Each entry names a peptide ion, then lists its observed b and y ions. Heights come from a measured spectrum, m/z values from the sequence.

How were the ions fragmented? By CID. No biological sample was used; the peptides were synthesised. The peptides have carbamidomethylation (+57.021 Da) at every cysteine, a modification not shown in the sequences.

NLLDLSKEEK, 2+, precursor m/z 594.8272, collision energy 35
{228.134, 219} [b2]
{276.155, 177} [y2]
{310.666, 94} [y5^2]
{341.218, 270} [b3]
{367.208, 62} [y6^2]
{392.732, 21} [b7^2]
{405.198, 62} [y3]
{424.722, 146} [y7^2]
{456.245, 177} [b4]
{457.253, 114} [b8^2]
{481.264, 916} [y8^2]
{521.774, 239} [b9^2]
{533.293, 354} [y4]
{537.806, 354} [y9^2]
{569.329, 448} [b5]
{620.325, 302} [y5]
{656.361, 270} [b6]
{733.409, 458} [y6]
{784.456, 166} [b7]
{848.436, 999} [y7]
{913.499, 385} [b8]
{961.520, 968} [y8]
{1042.542, 229} [b9]
{1074.604, 21} [y9]

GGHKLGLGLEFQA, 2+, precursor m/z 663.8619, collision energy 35
{218.114, 20} [y2]
{252.109, 30} [b3]
{275.658, 60} [b6^2]
{365.182, 50} [y3]
{380.204, 40} [b4]
{417.253, 20} [b9^2]
{481.775, 50} [b10^2]
{493.288, 90} [b5]
{494.225, 40} [y4]
{538.311, 10} [y10^2]
{550.310, 80} [b6]
{555.309, 110} [b11^2]
{606.840, 230} [y11^2]
{607.309, 130} [y5]
{619.338, 999} [b12^2]
{635.351, 90} [y12^2]
{720.415, 30} [b8]
{777.414, 30} [y7]
{833.499, 150} [b9]
{834.436, 120} [y8]
{947.520, 100} [y9]
{962.542, 190} [b10]
{1075.615, 80} [y10]
{1109.610, 150} [b11]

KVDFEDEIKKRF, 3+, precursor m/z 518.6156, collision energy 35
{166.086, 90} [y1]
{228.171, 10} [b2]
{245.637, 10} [b4^2]
{289.692, 30} [y4^2]
{322.187, 30} [y2]
{343.198, 40} [b3]
{346.234, 210} [y5^2]
{367.671, 20} [b6^2]
{410.756, 120} [y6^2]
{432.193, 20} [b7^2]
{450.282, 170} [y3]
{468.269, 160} [y7^2]
{488.735, 50} [b8^2]
{490.266, 70} [b4]
{532.790, 50} [y8^2]
{552.782, 20} [b9^2]
{578.377, 120} [y4]
{606.325, 270} [y9^2]
{616.830, 40} [b10^2]
{619.309, 60} [b5]
{663.838, 839} [y10^2]
{691.461, 40} [y5]
{694.880, 210} [b11^2]
{713.372, 999} [y11^2]
{734.336, 90} [b6]
{820.504, 20} [y6]
{863.378, 50} [b7]
{935.531, 20} [y7]
{976.462, 20} [b8]

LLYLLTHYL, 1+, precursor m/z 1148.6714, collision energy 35
{390.239, 10} [b3]
{432.224, 140} [y3]
{503.323, 20} [b4]
{533.272, 110} [y4]
{616.407, 40} [b5]
{646.356, 50} [y5]
{717.455, 60} [b6]
{759.440, 50} [y6]
{854.513, 320} [b7]
{922.503, 70} [y7]
{1017.577, 999} [b8]
{1035.587, 40} [y8]

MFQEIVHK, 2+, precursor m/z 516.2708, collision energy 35
{147.113, 30} [y1]
{279.116, 210} [b2]
{284.172, 160} [y2]
{377.216, 140} [y6^2]
{383.240, 180} [y3]
{407.175, 120} [b3]
{443.218, 60} [b7^2]
{450.751, 500} [y7^2]
{496.324, 230} [y4]
{536.217, 130} [b4]
{625.367, 470} [y5]
{649.301, 100} [b5]
{748.370, 90} [b6]
{753.425, 999} [y6]
{885.429, 300} [b7]
{900.494, 240} [y7]

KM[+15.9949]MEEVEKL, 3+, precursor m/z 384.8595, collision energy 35
{132.102, 84} [y1]
{195.123, 42} [y3^2]
{244.658, 599} [y4^2]
{260.197, 168} [y2]
{268.614, 189} [b4^2]
{276.138, 95} [b2]
{309.179, 105} [y5^2]
{333.135, 957} [b5^2]
{373.700, 463} [y6^2]
{389.239, 189} [y3]
{407.178, 242} [b3]
{439.220, 53} [y7^2]
{447.191, 53} [b7^2]
{488.308, 999} [y4]
{511.238, 315} [b8^2]
{512.738, 84} [y8^2]
{536.221, 294} [b4]
{617.350, 189} [y5]
{665.263, 610} [b5]
{764.332, 11} [b6]
{893.374, 21} [b7]

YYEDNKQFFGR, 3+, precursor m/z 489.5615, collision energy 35
{232.140, 20} [y2]
{327.134, 160} [b2]
{327.672, 30} [y5^2]
{379.209, 80} [y3]
{391.719, 10} [y6^2]
{448.741, 180} [y7^2]
{456.177, 20} [b3]
{471.204, 20} [b7^2]
{506.254, 100} [y8^2]
{526.277, 90} [y4]
{544.738, 20} [b8^2]
{571.203, 999} [b4]
{652.307, 120} [y10^2]
{654.336, 30} [y5]
{813.341, 30} [b6]

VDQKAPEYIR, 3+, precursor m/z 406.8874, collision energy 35
{215.103, 160} [b2]
{226.137, 10} [y3^2]
{271.650, 10} [b5^2]
{288.203, 30} [y2]
{320.177, 10} [b6^2]
{339.184, 150} [y5^2]
{343.161, 20} [b3]
{374.703, 40} [y6^2]
{384.698, 60} [b7^2]
{438.751, 100} [y7^2]
{451.266, 90} [y3]
{471.256, 20} [b4]
{502.780, 649} [y8^2]
{542.293, 60} [b5]
{560.293, 999} [y9^2]
{580.309, 30} [y4]
{677.362, 60} [y5]
{748.399, 30} [y6]